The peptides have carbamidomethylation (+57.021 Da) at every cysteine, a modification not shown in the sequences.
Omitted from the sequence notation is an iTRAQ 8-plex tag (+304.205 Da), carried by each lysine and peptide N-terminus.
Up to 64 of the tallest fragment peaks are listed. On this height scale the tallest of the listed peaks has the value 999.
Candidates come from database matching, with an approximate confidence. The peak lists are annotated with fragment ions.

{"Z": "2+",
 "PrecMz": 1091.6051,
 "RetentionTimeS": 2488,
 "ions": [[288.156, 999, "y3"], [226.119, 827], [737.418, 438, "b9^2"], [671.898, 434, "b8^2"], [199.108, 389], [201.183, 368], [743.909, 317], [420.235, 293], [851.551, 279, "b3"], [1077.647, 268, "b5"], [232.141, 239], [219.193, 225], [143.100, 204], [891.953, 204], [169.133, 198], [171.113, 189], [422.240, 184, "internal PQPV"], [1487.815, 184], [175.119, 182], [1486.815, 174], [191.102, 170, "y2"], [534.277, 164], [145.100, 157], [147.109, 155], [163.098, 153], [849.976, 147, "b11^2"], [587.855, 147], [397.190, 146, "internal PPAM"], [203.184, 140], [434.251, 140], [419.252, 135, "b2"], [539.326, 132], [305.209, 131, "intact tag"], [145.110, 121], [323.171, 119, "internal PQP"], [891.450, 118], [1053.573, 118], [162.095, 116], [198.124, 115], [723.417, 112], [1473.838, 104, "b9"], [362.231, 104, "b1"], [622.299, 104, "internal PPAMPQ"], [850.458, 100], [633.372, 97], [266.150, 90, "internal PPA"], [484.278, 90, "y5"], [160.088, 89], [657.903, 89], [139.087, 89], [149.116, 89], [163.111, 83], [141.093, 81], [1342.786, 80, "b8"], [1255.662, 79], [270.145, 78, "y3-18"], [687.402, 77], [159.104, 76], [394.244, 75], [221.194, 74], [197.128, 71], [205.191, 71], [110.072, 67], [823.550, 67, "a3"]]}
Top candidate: GGKPEPPAMPQPVPTA
Reliability: confident, 99%
Modifications: only the fixed ones; Chemical formula: C84[13C]14H160N24[15N]2O27S; Calculated mass: 2181.2077 Da; Error: -5.5 ppm; Cleavages seen: 9 of 15; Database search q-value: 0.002; Protein match: Small ribosomal subunit protein uS3 (RPS3, P23396); Protein's organism: Homo sapiens; Stretches of unproven order: P4-E5, P6-A8, P10-Q11, P12-V13, T15-A16

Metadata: organism=Homo sapiens. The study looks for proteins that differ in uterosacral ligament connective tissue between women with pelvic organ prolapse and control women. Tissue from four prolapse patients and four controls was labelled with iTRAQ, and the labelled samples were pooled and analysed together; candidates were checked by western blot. Sample conditions: material: uterosacral ligament connective tissue. The protein sample was treated with trypsin for digestion. The spectra were recorded on Q Exactive.